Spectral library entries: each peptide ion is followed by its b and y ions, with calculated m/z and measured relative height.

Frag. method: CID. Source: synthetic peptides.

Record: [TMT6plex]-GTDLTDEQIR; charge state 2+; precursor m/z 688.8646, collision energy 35
[287.192,2] (b1); [288.203,4] (y2); [381.193,2] (y6++);
[388.239,3] (b2); [416.262,15] (y3); [503.266,86] (b3);
[545.304,100] (y4); [616.350,11] (b4); [660.331,5] (y5);
[717.398,11] (b5); [761.379,6] (y6); [832.425,96] (b6);
[874.463,76] (y7); [961.468,20] (b7); [989.490,5] (y8);
[1089.526,19] (b8); [1090.537,10] (y9); [1202.610,17] (b9)

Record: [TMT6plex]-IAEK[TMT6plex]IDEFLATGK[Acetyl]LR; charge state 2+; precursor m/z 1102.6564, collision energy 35
[343.254,9] (b1); [400.753,5] (y7++); [414.291,12] (b2);
[458.309,2] (y3); [474.287,6] (y8++); [515.330,11] (y4);
[543.334,17] (b3); [596.322,3] (y10++); [616.378,9] (y5);
[629.376,2] (b7++); [652.864,2] (y11++); [687.415,14] (y6);
[702.911,16] (b8++); [759.453,12] (b9++); [794.971,11] (b10++);
[800.499,11] (y7); [831.493,23] (y12++); [845.495,45] (b11++);
[874.006,10] (b12++); [896.014,6] (y13++); [900.592,29] (b4);
[931.533,44] (y14++); [947.567,32] (y8); [959.059,12] (b13++);
[1013.676,19] (b5); [1015.601,23] (b14++); [1076.610,100] (y9);
[1128.703,92] (b6); [1191.637,19] (y10); [1257.745,17] (b7);
[1304.721,13] (y11); [1404.814,12] (b8); [1517.898,11] (b9);
[1588.935,8] (b10); [1661.979,9] (y12); [1689.983,4] (b11);
[1747.004,1] (b12); [1791.021,4] (y13); [1862.058,9] (y14);
[1917.110,2] (b13)

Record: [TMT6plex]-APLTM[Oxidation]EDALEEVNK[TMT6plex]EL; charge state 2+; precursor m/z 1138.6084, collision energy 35
[398.260,5] (b2); [511.344,17] (b3); [612.392,18] (b4);
[618.402,17] (y3); [732.445,43] (y4); [759.427,6] (b5);
[831.514,38] (y5); [832.916,10] (y12++); [883.440,7] (y13++);
[888.470,14] (b6); [960.556,39] (y6); [988.508,64] (y15++);
[1003.497,62] (b7); [1008.540,49] (b14++); [1073.061,63] (b15++);
[1074.534,75] (b8); [1089.599,47] (y7); [1187.618,14] (b9);
[1202.683,23] (y8); [1273.720,100] (y9); [1316.661,15] (b10);
[1388.747,31] (y10); [1445.703,13] (b11); [1517.790,12] (y11);
[1544.771,10] (b12); [1658.814,10] (b13); [1664.825,4] (y12);
[1765.873,5] (y13); [1976.010,23] (y15)

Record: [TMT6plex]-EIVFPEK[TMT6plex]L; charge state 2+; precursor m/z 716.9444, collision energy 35
[358.231,3] (y4++); [359.213,46] (b1); [472.297,59] (b2);
[489.360,49] (y2); [571.365,100] (b3); [618.402,7] (y3);
[651.397,45] (b7++); [718.434,2] (b4); [815.486,2] (b5);
[862.524,65] (y5); [944.529,16] (b6); [961.592,40] (y6);
[1074.676,24] (y7)